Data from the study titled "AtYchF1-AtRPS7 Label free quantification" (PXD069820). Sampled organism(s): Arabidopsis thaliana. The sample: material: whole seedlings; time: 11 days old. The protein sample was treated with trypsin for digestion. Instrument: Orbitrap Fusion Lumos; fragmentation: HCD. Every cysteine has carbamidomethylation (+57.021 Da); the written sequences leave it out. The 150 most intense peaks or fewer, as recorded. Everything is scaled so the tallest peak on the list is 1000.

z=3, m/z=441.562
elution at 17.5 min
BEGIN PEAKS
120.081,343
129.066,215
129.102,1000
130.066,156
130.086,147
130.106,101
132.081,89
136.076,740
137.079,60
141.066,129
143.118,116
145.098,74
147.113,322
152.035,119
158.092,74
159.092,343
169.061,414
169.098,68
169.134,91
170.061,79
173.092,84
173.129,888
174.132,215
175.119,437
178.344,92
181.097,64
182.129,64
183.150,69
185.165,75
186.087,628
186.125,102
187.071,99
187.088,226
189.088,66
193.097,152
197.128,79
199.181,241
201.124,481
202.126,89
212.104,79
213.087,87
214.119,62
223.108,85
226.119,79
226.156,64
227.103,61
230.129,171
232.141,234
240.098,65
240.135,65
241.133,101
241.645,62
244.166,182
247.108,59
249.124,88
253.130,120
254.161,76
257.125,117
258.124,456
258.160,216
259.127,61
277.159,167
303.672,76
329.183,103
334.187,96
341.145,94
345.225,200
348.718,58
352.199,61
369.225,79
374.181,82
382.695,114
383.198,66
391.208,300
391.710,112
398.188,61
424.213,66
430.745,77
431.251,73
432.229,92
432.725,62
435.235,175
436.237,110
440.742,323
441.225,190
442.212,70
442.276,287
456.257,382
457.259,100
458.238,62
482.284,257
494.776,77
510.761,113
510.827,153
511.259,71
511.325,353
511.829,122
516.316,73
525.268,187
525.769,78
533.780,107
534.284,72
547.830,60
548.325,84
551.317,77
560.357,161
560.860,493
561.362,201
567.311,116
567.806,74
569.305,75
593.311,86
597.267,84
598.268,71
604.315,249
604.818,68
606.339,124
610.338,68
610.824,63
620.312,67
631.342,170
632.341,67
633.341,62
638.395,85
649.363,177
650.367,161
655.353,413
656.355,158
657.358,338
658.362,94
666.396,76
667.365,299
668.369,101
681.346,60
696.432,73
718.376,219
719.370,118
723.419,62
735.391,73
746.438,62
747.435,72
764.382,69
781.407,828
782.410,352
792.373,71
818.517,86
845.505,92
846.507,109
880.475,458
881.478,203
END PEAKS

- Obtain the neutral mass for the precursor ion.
  A neutral mass of 1321.664 Da follows from (m/z − 1.00728) × 3.

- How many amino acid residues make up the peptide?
  It has 12 residues.

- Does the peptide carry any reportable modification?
  Modifications to report: none.

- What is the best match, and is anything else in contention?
  GQAWVNGQHIGR (confident)

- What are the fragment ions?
  158.092: a2 | 159.092: immonium W | 169.061: b2-NH3 | 175.119: y1 | 186.087: b2 | 232.141: y2 | 240.098: b3-NH3 | 241.645: y4++ | 257.125: b3 | 334.187: y6++ | 345.225: y3 | 382.695: y7-NH3++ | 383.198: y7-NH3++ 13C | 391.208: y7++ | 391.710: y7++ 13C | 432.229: y8-NH3++ | 482.284: y4 | 525.268: y9-NH3++ | 525.769: y9-NH3++ 13C | 533.780: y9++ | 534.284: y9++ 13C | 569.305: y10++ | 593.311: y5-NH3 | 610.338: y5 | 667.365: y6 | 668.369: y6 13C | 764.382: y7-NH3 | 781.407: y7 | 782.410: y7 13C | 880.475: y8 | 881.478: y8 13C

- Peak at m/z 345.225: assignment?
  That's y3 at m/z 345.225, in other words the last 3 residues (IGR), charge 1+.

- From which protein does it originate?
  Beta-galactosidase 9 (BGAL9, Q9SCV3), residues 677 to 688 (other genes whose proteins hold it: 3).

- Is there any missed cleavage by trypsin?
  None.